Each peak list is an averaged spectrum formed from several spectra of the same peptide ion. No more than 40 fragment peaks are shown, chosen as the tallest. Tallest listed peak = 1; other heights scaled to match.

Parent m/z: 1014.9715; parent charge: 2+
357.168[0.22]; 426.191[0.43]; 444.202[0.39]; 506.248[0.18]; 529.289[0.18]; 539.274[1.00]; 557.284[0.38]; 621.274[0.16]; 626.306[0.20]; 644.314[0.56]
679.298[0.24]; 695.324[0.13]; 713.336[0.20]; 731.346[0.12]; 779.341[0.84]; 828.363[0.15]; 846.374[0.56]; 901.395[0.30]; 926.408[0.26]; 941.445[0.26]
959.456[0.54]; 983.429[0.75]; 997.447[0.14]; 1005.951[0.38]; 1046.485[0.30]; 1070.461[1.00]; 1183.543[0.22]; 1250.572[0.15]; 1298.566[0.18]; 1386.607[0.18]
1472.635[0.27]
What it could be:
#1 NIESISSDISGFTGDETTR - firm
Modified residues: none; Molecular formula: C83H133N23O36; Calculated monoisotopic mass: 2027.9284 Da; Explained intensity: 94%
Marked peaks: 357.168 b3, 426.191 b4-H2O, 444.202 b4, 506.248 y4, 529.289 a5, 539.274 b5-H2O, 557.284 b5, 621.274 y5, 626.306 b6-H2O, 644.314 b6, 713.336 b7-H2O, 731.346 b7, 779.341 y7, 828.363 b8-H2O, 846.374 b8, 901.395 y17^2, 926.408 y8, 941.445 b9-H2O, 959.456 b9, 983.429 y9, 1005.951 p-H2O^2, 1046.485 b10, 1070.461 y10, 1183.543 y11, 1250.572 b12, 1298.566 y12, 1472.635 y14

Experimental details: The sample under study is from Zea mays. Fragmented using CID.